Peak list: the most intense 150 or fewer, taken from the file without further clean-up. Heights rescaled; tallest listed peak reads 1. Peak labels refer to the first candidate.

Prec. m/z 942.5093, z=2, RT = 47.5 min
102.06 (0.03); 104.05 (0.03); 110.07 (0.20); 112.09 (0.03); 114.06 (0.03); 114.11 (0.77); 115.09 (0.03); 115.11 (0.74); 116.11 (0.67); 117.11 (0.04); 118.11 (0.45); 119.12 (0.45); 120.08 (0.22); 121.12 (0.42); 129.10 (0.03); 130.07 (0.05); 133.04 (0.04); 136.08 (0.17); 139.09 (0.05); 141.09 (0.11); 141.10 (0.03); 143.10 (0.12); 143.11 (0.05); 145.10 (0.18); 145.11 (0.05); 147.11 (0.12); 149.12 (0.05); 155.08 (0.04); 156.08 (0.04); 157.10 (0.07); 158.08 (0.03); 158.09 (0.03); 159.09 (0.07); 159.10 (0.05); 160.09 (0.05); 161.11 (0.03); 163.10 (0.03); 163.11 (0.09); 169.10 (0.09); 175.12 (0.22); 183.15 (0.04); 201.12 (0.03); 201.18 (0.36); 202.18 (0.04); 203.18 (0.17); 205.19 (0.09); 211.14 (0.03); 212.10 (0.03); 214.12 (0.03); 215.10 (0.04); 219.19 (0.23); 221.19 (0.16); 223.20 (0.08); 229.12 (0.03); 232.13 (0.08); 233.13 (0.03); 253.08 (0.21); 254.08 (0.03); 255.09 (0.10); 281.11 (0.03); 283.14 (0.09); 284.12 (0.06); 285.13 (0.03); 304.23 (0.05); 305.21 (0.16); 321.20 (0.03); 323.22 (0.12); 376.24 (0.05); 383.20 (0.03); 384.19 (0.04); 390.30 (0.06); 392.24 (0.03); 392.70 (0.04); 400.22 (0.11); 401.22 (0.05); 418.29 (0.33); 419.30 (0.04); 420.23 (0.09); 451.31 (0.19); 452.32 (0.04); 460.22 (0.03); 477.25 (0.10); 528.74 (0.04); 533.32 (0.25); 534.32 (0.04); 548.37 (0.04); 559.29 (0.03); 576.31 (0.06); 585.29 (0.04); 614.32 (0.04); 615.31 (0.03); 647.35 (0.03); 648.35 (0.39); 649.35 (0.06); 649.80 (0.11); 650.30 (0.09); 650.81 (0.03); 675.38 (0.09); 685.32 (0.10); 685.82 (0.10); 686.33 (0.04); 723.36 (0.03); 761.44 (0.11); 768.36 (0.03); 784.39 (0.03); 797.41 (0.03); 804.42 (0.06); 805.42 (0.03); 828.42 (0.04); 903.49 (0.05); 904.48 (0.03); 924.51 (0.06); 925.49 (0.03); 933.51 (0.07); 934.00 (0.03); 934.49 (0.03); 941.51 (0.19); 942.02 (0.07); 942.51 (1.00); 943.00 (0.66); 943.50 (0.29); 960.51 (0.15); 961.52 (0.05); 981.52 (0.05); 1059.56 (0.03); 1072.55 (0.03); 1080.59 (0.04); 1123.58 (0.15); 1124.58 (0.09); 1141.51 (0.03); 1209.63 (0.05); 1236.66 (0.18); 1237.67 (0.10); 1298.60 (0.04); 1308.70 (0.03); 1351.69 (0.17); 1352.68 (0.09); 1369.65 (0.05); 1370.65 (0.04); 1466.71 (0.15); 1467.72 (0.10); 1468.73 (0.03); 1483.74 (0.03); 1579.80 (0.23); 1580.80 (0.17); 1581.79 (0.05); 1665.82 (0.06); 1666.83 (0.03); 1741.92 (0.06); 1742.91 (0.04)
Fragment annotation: {"175.12": "y1", "477.25": "y5", "576.31": "y6", "675.38": "y7", "804.42": "y8", "903.49": "y9", "960.51": "y10", "1123.58": "y11", "1236.66": "y12", "1351.69": "y13", "1466.71": "y14", "418.29": "b1", "533.32": "b2", "648.35": "b3", "761.44": "b4", "924.51": "b5", "981.52": "b6", "1080.59": "b7", "1209.63": "b8", "1308.70": "b9", "158.09": "y1-NH3", "460.22": "y5-NH3", "559.29": "y6-NH3", "390.30": "a1", "933.51": "precursor-H2O++", "934.00": "precursor-NH3++", "942.51": "precursor++", "214.12": "int. VGG", "102.06": "imm(E)", "112.09": "imm(R-NH3)", "136.08": "imm(Y)", "114.11": "tag reporter", "115.11": "tag reporter", "116.11": "tag reporter", "117.11": "tag reporter", "118.11": "tag reporter", "119.12": "tag reporter", "121.12": "tag reporter", "419.30": "b1 isotope", "534.32": "b2 isotope", "805.42": "y8 isotope", "943.00": "precursor++ isotope", "943.50": "precursor++ 2nd isotope", "961.52": "y10 isotope", "1124.58": "y11 isotope", "1237.67": "y12 isotope", "1352.68": "y13 isotope", "1467.72": "y14 isotope", "1468.73": "y14 2nd isotope"}
Ranking:
  [+304.2054]-LDDIYGVEVVGGSTR (prob. 99%)
Modifications: an iTRAQ 8-plex tag on the N-terminus
Elemental formula: C75[13C]7H134N21[15N]O28
Error: +5.2 ppm
Bond coverage: 11 of 14
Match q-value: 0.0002
Source protein: Heat shock protein (C7M84_002199, A0A3R7MCL9)
Neutral mass: 1883.004 Da

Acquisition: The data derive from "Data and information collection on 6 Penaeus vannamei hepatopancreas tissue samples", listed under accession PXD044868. The sample was sourced from Penaeus vannamei. The sample: material: hepatopancreas; treatment: white spot syndrome virus infection; time: 12 h post infection. The enzyme used for digestion was trypsin. Spectra from Q Exactive HF.